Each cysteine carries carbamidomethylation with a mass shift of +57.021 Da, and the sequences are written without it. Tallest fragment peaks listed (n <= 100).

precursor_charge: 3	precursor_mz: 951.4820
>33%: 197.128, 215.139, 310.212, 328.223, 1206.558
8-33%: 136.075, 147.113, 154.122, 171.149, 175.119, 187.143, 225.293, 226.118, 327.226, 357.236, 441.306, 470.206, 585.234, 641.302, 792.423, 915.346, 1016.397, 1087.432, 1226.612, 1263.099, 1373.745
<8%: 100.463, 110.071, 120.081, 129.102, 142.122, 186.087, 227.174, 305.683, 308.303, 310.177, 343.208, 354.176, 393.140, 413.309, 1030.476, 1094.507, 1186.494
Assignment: ITILPQQYLRPVEDVATSQDDCYK (prob. 90%)
PTMs: only the fixed ones
Theoretical neutral mass: 2851.4062 Da
Precursor error: +6.3 ppm
Share of listed intensity explained: 67%
Source protein: Beta-secretase 1 (Bace1, P56818)
Location: 359-382
Observed mass: 2851.424 Da
Matched peaks: 129.102 y(1)-18, 136.075 imm(Y), 147.113 y(1), 187.143 a(2), 197.128 b(2)-18, 215.139 b(2), 226.118 int PQ, 227.174 int IL, 310.177 y(2), 310.212 b(3)-18, 328.223 b(3), 354.176 int PQQ, 413.309 a(4), 441.306 b(4), 470.206 y(3), 585.234 y(4), 915.346 y(7), 1016.397 y(8), 1087.432 y(9), 1186.494 y(10), 1206.558 y(20)^2, 1263.099 y(21)^2

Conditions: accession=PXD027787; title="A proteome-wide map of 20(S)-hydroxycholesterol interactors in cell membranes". Organism: Mus musculus. Biotinylated probe pulldowns from NIH3T3 cell lysates; on-bead reduction, alkylation and trypsin digestion; C18 stage-tip desalting; TMT6/TMT10 labelling or label-free; Orbitrap Eclipse with real-time search and Q Exactive HF. Sample conditions: strain: NIH3T3; material: cell lysate; extract: biotinylated 20(S)-hydroxycholesterol probe pulldown. Peptides were generated by digestion with trypsin. Fragmented using HCD.